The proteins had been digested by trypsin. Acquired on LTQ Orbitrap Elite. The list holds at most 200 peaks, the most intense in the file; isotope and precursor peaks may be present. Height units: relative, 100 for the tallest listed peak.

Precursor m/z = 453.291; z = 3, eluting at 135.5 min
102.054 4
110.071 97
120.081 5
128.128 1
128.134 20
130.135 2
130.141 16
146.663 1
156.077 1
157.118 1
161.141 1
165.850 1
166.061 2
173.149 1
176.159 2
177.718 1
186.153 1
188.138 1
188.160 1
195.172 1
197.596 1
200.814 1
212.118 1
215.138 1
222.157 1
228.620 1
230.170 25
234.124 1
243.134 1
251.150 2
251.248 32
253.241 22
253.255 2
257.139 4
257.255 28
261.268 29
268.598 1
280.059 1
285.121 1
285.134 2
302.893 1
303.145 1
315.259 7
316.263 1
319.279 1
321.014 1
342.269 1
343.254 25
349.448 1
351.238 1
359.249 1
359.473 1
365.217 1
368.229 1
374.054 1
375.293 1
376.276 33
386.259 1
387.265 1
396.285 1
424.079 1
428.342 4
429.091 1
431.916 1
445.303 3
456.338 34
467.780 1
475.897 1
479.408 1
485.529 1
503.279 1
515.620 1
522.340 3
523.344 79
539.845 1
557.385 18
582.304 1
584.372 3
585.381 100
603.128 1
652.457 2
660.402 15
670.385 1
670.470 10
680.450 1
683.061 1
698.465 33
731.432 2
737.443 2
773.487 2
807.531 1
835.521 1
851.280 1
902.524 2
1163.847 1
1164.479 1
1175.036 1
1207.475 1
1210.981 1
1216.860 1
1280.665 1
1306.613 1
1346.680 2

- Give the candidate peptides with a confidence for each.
  1. (+229.16)-LLELHFK(+229.16): very high

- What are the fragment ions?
  102.054: imm. E | 110.071: imm. H | 120.081: imm. F | 128.128: reporter ion | 128.134: reporter ion | 130.135: reporter ion | 130.141: reporter ion | 215.138: LE-28 internal | 230.170: intact tag | 243.134: LE internal | 251.150: LH internal | 257.139: HF-28 internal | 285.134: HF internal | 315.259: a1 | 316.263: a1+i | 343.254: b1 | 359.249: y1-17 | 376.276: y1 | 428.342: a2 | 456.338: b2 | 523.344: y2 | 557.385: a3 | 585.381: b3 | 660.402: y3 | 670.470: a4 | 680.450: b4-18 | 698.465: b4 | 773.487: y4 | 807.531: a5 | 835.521: b5 | 902.524: y5

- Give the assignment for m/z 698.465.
  m/z 698.465 is labelled b4, which refers to the first 4 residues (LLEL), charge 1+.

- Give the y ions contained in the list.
  y1, y2, y3, y4 and y5.

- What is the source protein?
  Beta-catenin-like protein 1 (MGAL_10B085775, A0A8B6GV06), residues 444 to 450 (other genes whose proteins hold it: 1).